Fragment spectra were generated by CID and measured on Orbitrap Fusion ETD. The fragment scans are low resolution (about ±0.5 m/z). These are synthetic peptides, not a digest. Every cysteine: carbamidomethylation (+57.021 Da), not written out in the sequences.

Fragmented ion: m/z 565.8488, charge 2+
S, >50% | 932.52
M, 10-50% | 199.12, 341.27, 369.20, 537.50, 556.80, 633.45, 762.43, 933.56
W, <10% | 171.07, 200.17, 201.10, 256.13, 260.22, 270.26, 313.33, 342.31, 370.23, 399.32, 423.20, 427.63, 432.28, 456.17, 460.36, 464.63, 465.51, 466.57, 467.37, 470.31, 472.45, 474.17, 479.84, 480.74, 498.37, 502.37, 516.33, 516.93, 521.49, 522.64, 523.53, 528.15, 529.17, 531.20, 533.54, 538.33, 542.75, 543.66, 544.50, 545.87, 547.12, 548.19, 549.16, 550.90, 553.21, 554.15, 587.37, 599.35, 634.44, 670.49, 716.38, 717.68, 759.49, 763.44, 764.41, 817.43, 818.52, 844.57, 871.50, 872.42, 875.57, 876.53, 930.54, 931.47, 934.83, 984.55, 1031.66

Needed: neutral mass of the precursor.
First m/z − 1.00728, then × 2: 1129.683 Da.

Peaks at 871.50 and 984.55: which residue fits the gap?
Between the peaks lies a gap of 113.05, matching leucine or isoleucine (L/I), for which the residue mass is 113.08.

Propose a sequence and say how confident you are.
  VVGIEPLYIK	99%

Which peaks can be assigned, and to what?
a2	171.07
b2	199.12
b3	256.13
y2	260.22
a4	341.27
b4	369.20
b4 M+1	370.23
y3	423.20
a5	470.31
b5	498.37
y9++	516.33
precursor-H2O++	556.80
y5	633.45
y5 M+1	634.44
y6	762.43
y6 M+1	763.44
b8	871.50
b8 M+1	872.42
y7	875.57
y7 M+1	876.53
y8	932.52
y8 M+1	933.56
b9	984.55

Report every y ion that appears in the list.
y2, y3, y5, y6, y7, y8 and y9.